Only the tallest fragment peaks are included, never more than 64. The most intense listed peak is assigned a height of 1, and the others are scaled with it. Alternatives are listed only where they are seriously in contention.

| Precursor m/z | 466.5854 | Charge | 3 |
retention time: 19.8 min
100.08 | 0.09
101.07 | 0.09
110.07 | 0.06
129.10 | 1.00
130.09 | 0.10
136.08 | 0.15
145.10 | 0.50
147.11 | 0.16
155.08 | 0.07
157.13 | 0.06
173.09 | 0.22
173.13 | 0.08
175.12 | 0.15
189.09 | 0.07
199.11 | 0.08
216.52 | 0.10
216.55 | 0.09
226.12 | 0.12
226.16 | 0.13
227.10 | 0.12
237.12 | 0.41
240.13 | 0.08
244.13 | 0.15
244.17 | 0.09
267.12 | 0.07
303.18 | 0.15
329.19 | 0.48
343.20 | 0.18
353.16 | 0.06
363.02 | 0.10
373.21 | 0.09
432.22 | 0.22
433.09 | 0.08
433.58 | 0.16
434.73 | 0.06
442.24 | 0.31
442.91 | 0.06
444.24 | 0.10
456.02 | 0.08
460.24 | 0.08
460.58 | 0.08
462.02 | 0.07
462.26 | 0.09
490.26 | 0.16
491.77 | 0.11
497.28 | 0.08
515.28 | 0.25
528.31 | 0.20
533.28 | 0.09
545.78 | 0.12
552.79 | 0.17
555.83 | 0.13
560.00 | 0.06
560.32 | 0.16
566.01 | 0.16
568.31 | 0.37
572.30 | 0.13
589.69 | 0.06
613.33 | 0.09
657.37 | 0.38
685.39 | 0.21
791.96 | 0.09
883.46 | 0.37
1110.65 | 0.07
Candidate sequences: {"ATDKVPEPKEQR": 0.99}
Modified residues: none; Formula: C59H100N18O21; Monoisotopic mass: 1396.7310 Da; Precursor mass error: +2.4 ppm; Bonds covered: 9 of 11; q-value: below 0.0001; Species: Mus musculus; Measured neutral mass: 1396.734 Da; Order not shown by the fragments: D3-K4, P6-E7
Assignments:
175.12: y(1)
303.18: y(2)
432.22: y(3)
560.32: y(4)
657.37: y(5)
329.19: y(5)^2
883.46: y(7)
442.24: y(7)^2
491.77: y(8)^2
613.33: y(10)^2
442.91: y(11)^3
173.09: b(2)
515.28: b(5)
155.08: b(2)-18
497.28: b(5)-18
145.10: a(2)
460.58: prec-18^3
343.20: int DKV
444.24: int TDKV
101.07: imm Q

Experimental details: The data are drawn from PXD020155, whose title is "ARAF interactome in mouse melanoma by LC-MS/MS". Sample source (organism): Mus musculus. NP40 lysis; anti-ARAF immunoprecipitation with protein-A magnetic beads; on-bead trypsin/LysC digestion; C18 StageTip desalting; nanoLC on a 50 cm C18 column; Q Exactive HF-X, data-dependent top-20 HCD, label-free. Sample details: strain: NRAS-mutated mouse melanoma cells; material: cultured melanoma cells; medium: HAM F-12 with 10% fetal bovine serum; extract: anti-ARAF immunoprecipitation, on-bead tryptic digest. Digest: trypsin. Fragmentation: HCD; instrument: Q Exactive HF-X.